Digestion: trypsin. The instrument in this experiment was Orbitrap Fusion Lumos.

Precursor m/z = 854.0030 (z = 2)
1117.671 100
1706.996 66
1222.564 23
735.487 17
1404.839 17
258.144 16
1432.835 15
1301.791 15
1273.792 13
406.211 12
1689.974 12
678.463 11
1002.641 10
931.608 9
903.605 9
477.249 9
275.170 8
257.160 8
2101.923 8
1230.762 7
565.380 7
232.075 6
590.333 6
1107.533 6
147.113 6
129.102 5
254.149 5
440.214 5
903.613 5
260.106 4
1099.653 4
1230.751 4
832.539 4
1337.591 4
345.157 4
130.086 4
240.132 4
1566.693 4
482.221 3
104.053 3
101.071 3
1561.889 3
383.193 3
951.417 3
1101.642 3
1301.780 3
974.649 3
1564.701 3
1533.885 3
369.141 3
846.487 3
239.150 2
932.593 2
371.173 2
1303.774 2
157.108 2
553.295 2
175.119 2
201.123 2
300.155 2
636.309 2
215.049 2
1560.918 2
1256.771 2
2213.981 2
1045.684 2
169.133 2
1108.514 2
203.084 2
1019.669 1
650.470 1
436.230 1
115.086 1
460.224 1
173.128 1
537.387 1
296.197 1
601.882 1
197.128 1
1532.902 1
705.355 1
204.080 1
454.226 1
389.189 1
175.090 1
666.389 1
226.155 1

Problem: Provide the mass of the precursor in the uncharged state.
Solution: The m/z less the proton mass (1.00728), all multiplied by 2, is 1705.991 Da.

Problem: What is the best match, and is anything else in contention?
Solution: RPVVILGPVADIAMQK
Reliability: 0.99

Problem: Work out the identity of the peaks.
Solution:
101.07  Q immonium
104.05  M immonium
129.10  y1-H2O
130.09  y1-NH3
147.11  y1
169.13  int PV-CO
175.09  int AM-CO
197.13  int PV
203.08  int AM
254.15  int GPV
257.16  y2-H2O
258.14  y2-NH3
260.11  int MQ
275.17  y2
296.20  int PVV
300.16  int ADI
383.19  int PVAD
389.19  y3-NH3
406.21  y3
460.22  y4-NH3
477.25  y4
537.39  a5
565.38  b5
590.33  y5
650.47  a6
678.46  b6
705.36  y6
735.49  b7
832.54  b8
903.61  a9
931.61  b9
974.65  a10
1002.64  b10
1099.65  b11-H2O
1117.67  b11
1230.75  b12
1273.79  a13
1301.79  b13
1404.84  a14
1432.84  b14
1707.00  p

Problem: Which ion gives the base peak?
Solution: Ion b11 is the peak at m/z 1117.671: the first 11 residues (RPVVILGPVAD), charge 1+.